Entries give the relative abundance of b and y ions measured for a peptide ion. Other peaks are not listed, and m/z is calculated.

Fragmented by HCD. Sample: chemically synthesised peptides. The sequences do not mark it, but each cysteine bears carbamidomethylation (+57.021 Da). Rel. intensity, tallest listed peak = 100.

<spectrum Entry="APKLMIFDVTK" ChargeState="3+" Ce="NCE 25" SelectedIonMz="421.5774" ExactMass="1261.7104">
<mz_array>147.113 169.097 174.118 231.632 248.160 271.162 297.192 305.166 327.704 347.229 361.708 410.276 458.752 462.256 541.317 547.818 596.344 609.324 654.401 722.408 801.469 853.449 916.496 966.533 1094.628</mz_array>
<intensity_array>7 3 1 1 23 4 2 19 2 20 3 10 2 51 70 10 39 100 34 18 1 6 1 10 1</intensity_array>
<annotation>"y1" "b2" "y3²⁺" "y4²⁺" "y2" "b5²⁺" "b3" "y5²⁺" "b6²⁺" "y3" "y6²⁺" "b4" "b8²⁺" "y4" "b5" "y9²⁺" "y10²⁺" "y5" "b6" "y6" "b7" "y7" "b8" "y8" "y9"</annotation>
</spectrum>

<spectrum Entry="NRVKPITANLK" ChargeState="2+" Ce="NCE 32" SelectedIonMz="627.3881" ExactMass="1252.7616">
<mz_array>147.113 260.197 271.151 370.220 374.240 405.253 440.772 445.277 497.793 498.315 546.325 554.335 708.452 756.461 809.499 880.536 884.556 983.625 994.579 1107.663</mz_array>
<intensity_array>90 71 25 22 52 14 24 34 50 100 63 79 43 71 11 44 12 19 81 32</intensity_array>
<annotation>"y1" "y2" "b2" "b3" "y3" "b7²⁺" "b8²⁺" "y4" "b9²⁺" "b4" "y5" "b10²⁺" "b6" "y7" "b7" "b8" "y8" "y9" "b9" "b10"</annotation>
</spectrum>

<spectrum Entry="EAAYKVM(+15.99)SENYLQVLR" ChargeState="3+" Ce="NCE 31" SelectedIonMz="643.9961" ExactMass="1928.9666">
<mz_array>175.119 201.087 272.124 288.203 314.711 387.271 435.187 515.330 563.282 628.414 651.787 662.351 748.401 809.386 829.932 865.451 900.969 905.520 1034.563 1139.504 1367.699</mz_array>
<intensity_array>29 11 4 16 4 32 2 100 2 70 3 3 8 4 5 9 2 36 4 2 3</intensity_array>
<annotation>"y1" "b2" "b3" "y2" "y5²⁺" "y3" "b4" "y4" "b5" "y5" "b11²⁺" "b6" "y12²⁺" "b7" "y13²⁺" "y14²⁺" "y15²⁺" "y7" "y8" "b10" "y11"</annotation>
</spectrum>

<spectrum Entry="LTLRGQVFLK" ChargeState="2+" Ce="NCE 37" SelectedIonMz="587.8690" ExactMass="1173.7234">
<mz_array>147.113 215.139 260.197 335.206 384.740 407.265 484.324 506.334 541.346 669.404 691.414 768.473 915.541 960.599 1028.625 1061.647</mz_array>
<intensity_array>72 10 35 10 6 16 10 2 6 47 2 99 100 3 26 2</intensity_array>
<annotation>"y1" "b2" "y2" "b6²⁺" "b7²⁺" "y3" "b4" "y4" "b5" "b6" "y6" "b7" "b8" "y8" "b9" "y9"</annotation>
</spectrum>

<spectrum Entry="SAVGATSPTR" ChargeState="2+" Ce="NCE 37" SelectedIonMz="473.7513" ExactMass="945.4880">
<mz_array>159.076 175.119 258.145 276.167 315.166 373.219 386.203 430.235 460.251 487.251 561.299 632.336 671.336 689.358 772.384 788.426</mz_array>
<intensity_array>30 9 4 1 2 10 1 1 15 1 30 19 9 100 1 16</intensity_array>
<annotation>"b2" "y1" "b3" "y2" "b4" "y3" "b5" "y9²⁺" "y4" "b6" "y5" "y6" "b8" "y7" "b9" "y8"</annotation>
</spectrum>

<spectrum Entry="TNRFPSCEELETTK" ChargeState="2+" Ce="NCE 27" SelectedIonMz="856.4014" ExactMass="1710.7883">
<mz_array>147.113 248.160 349.208 478.251 591.335 682.301 748.856 783.349 849.420 992.425 1121.468 1234.552 1363.595 1464.642 1565.690</mz_array>
<intensity_array>74 79 88 34 40 41 33 24 29 48 66 48 100 36 44</intensity_array>
<annotation>"y1" "y2" "y3" "y4" "y5" "b11²⁺" "y12²⁺" "b13²⁺" "y7" "b8" "b9" "b10" "b11" "b12" "b13"</annotation>
</spectrum>

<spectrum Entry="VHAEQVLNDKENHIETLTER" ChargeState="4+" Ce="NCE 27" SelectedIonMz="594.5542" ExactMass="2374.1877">
<mz_array>175.119 237.135 283.140 308.172 332.674 389.216 405.209 431.237 457.241 495.583 499.767 505.583 518.293 533.597 543.278 556.788 565.273 571.292 586.292 604.315 619.341 619.974 621.310 632.320 647.001 657.669 664.341 685.357 689.341 690.015 713.694 734.366 742.871 748.384 757.871 759.380 777.425 799.892 856.434 861.468 905.968 969.998</mz_array>
<intensity_array>4 41 3 5 2 2 6 5 5 2 2 17 4 5 10 5 15 5 24 3 20 3 4 3 5 2 22 8 8 9 100 2 10 47 24 6 3 29 16 7 3 2</intensity_array>
<annotation>"y1" "b2" "b5²⁺" "b3" "b6²⁺" "b7²⁺" "y3" "y7²⁺" "y11³⁺" "y12³⁺" "y8²⁺" "b13³⁺" "y4" "y13³⁺" "b14³⁺" "y9²⁺" "b5" "y14³⁺" "b15³⁺" "y15³⁺" "y5" "b16³⁺" "y10²⁺" "b11²⁺" "y16³⁺" "b17³⁺" "b6" "y11²⁺" "b12²⁺" "y17³⁺" "y18³⁺" "b19³⁺" "y12²⁺" "y6" "b13²⁺" "y19³⁺" "b7" "y13²⁺" "y14²⁺" "y7" "y15²⁺" "y16²⁺"</annotation>
</spectrum>

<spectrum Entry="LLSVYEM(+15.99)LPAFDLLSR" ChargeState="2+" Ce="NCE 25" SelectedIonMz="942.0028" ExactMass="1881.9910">
<mz_array>175.119 227.175 262.151 314.207 375.235 413.276 459.756 488.319 516.298 576.339 589.816 603.346 654.337 705.382 735.869 750.414 785.403 821.452 828.919 852.417 885.461 918.504 965.501 1031.588 1062.554 1133.591 1178.624 1280.660 1307.666 1395.687 1470.730 1508.771 1569.798 1621.855 1656.830 1708.887</mz_array>
<intensity_array>3 12 11 13 6 6 1 7 1 4 1 8 2 3 9 5 4 3 6 9 1 100 10 16 1 1 13 1 15 1 19 1 2 1 2 1</intensity_array>
<annotation>"y1" "b2" "y2" "b3" "y3" "b4" "y8²⁺" "y4" "y9²⁺" "b5" "y10²⁺" "y5" "y11²⁺" "b6" "y12²⁺" "y6" "y13²⁺" "y7" "y14²⁺" "b7" "y15²⁺" "y8" "b8" "y9" "b9" "b10" "y10" "b11" "y11" "b12" "y12" "b13" "y13" "b14" "y14" "b15"</annotation>
</spectrum>

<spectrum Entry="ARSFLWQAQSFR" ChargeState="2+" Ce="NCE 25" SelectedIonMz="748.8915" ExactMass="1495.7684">
<mz_array>175.119 228.146 409.219 537.278 575.330 608.315 736.374 761.409 889.468 922.453 960.505 1035.537 1182.605 1269.637 1322.664</mz_array>
<intensity_array>100 60 32 29 36 31 42 37 36 55 48 37 37 91 51</intensity_array>
<annotation>"y1" "b2" "y3" "y4" "b5" "y5" "y6" "b6" "b7" "y7" "b8" "y8" "y9" "y10" "b11"</annotation>
</spectrum>